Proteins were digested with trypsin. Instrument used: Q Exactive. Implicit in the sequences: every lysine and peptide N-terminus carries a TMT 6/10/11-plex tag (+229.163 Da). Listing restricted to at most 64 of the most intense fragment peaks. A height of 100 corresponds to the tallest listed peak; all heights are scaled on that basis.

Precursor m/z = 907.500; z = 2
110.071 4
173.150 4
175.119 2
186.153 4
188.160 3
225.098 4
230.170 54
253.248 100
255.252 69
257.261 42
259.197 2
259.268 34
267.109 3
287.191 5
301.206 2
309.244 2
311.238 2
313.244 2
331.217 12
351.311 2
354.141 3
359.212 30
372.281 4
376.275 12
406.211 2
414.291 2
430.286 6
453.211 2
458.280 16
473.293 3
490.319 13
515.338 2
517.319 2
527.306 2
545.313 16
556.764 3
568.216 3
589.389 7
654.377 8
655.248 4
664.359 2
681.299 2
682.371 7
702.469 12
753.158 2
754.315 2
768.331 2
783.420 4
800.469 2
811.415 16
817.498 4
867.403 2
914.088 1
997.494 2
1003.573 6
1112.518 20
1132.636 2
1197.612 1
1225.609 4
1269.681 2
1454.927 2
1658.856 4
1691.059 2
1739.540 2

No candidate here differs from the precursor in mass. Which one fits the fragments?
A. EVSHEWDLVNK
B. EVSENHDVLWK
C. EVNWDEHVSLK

Chosen: A (EVSHEWDLVNK). Count of matched b and y ions: 17 for A, 5 for B and 3 for C.

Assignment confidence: very strong, 99%
Interpreted peaks: immonium H 110.071, cleaved tag 230.170, a1 331.217, internal SHE 354.141, b1 359.212, y1 376.275, b5++ 406.211, a2 430.286, internal VSHE 453.211, b2 458.280, y2-NH3 473.293, y2 490.319, a3 517.319, b3-H2O 527.306, b3 545.313, b7++ 556.764, internal HEWD 568.216, y3 589.389, a4 654.377, b4-H2O 664.359, b4 682.371, y4 702.469, a5 783.420, y5-NH3 800.469, b5 811.415, y5 817.498, b6 997.494, y6 1003.573, b7 1112.518, a8 1197.612, b8 1225.609, y8 1269.681